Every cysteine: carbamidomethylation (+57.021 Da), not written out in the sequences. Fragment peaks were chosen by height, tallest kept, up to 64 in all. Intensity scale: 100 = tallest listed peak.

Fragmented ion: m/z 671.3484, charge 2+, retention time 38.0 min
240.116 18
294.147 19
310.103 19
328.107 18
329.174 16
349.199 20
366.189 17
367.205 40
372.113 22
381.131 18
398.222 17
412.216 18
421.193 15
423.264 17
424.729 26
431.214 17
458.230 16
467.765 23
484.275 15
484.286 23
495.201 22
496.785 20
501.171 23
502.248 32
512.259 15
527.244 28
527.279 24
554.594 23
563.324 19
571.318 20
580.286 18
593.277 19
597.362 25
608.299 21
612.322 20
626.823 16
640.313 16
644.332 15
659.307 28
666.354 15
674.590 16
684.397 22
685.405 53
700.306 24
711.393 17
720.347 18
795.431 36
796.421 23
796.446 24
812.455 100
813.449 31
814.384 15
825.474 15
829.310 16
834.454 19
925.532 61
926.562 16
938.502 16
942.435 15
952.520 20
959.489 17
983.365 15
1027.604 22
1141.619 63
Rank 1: AEDTLQSLVHTK
Probability correct: 99%
Also possible: none found
Mods: none; Formula: C57H96N16O21; Mass error: -8.5 ppm; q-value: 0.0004; Precursor neutral mass: 1340.682 Da; Stretches of unproven order: A1-E2, D3-T4, V9-K12
Annotated peaks: 367.205 y3-H2O; 398.222 y7-NH3²⁺; 484.286 y4; 571.318 y10²⁺; 597.362 y5; 626.823 y11-H2O²⁺; 684.397 y6; 795.431 y7-NH3; 812.455 y7; 925.532 y8; 1141.619 y10

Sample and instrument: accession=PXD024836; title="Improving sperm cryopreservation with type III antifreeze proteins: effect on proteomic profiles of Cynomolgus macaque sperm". Conditions of this sample: organism: Macaca fascicularis; material: sperm. Protease: trypsin. Measured on timsTOF Pro.